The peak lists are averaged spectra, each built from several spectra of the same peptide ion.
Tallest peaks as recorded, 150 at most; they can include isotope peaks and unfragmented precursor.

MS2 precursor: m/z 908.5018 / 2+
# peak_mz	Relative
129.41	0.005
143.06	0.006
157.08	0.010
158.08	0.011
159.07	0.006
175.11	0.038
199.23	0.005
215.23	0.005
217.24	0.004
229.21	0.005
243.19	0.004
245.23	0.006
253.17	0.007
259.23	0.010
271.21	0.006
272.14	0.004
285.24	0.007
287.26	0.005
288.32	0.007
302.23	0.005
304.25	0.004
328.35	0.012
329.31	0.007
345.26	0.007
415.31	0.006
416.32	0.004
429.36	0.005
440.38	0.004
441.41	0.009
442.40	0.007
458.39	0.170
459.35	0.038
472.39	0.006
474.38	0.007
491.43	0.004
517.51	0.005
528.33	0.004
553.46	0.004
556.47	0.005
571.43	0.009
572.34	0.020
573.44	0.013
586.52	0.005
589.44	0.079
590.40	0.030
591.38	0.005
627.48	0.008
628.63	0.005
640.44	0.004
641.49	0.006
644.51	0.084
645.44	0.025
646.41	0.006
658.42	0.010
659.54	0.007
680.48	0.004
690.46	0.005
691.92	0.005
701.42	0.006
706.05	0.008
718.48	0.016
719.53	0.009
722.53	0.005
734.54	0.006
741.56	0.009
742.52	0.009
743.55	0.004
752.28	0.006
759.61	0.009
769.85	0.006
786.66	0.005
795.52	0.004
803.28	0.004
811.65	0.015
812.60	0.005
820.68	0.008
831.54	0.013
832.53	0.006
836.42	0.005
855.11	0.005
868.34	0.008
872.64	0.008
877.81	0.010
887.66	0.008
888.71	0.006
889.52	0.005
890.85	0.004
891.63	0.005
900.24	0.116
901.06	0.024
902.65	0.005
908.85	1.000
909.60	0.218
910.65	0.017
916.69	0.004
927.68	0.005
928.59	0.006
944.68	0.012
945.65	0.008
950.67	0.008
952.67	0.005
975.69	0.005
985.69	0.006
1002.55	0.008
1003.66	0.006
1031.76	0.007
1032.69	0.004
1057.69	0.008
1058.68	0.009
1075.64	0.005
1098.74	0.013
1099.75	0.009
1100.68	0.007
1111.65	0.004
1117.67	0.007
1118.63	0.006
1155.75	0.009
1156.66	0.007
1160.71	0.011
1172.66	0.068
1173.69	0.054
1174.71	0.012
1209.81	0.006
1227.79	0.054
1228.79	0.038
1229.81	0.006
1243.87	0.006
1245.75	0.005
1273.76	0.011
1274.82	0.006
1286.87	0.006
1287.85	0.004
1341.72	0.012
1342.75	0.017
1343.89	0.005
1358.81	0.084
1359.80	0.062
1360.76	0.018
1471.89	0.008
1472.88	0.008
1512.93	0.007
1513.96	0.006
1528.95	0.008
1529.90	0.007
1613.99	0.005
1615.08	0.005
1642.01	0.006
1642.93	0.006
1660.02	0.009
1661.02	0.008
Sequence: RFGIDELLLDADLGLR
Confidence: confident
PTMs: none; Molecular formula: C81H134N22O25; Theoretical neutral mass: 1814.9890 Da
Labelled peaks: 458.39 is y4, 1358.81 is b12, 644.51 is y6, 589.44 is b5, 1172.66 is b10, 1359.80 is b12+i, 1227.79 is y11, 1173.69 is b10+i, 175.11 is y1, 1228.79 is y11+i, 459.35 is y4+i, 590.40 is b5+i, 645.44 is y6+i, 572.34 is b5-17, 1342.75 is y12, 718.48 is b6, 831.54 is b7, 573.44 is y5, 1098.74 is y10, 944.68 is b8, 1341.72 is b12-17, 1660.02 is y15, 1099.75 is y10+i, 759.61 is y7, 719.53 is b6+i, 441.41 is y4-17, 1155.75 is b10-17, 571.43 is b5-18, 1057.69 is b9, 1661.02 is y15+i, 627.48 is y6-17, 872.64 is y8, 1528.95 is b14, 1472.88 is b13+i, 945.65 is b8+i, 1471.89 is b13, 288.32 is y2, 474.38 is b4, 1529.90 is b14+i, 345.26 is y3, 1156.66 is b10-17+i, 1512.93 is y14, 1642.93 is y15-17, 985.69 is y9, 832.53 is b7+i, 701.42 is b6-17, 1513.96 is y14+i, 1209.81 is y11-18, 287.26 is b2-17, 927.68 is b8-17, 690.46 is a6, 1343.89 is y12+i, 440.38 is y4-18, 304.25 is b2

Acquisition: This sample is of Zea mays origin. The experiment used HCD for fragmentation. The fragment scans are low resolution (about ±0.5 m/z).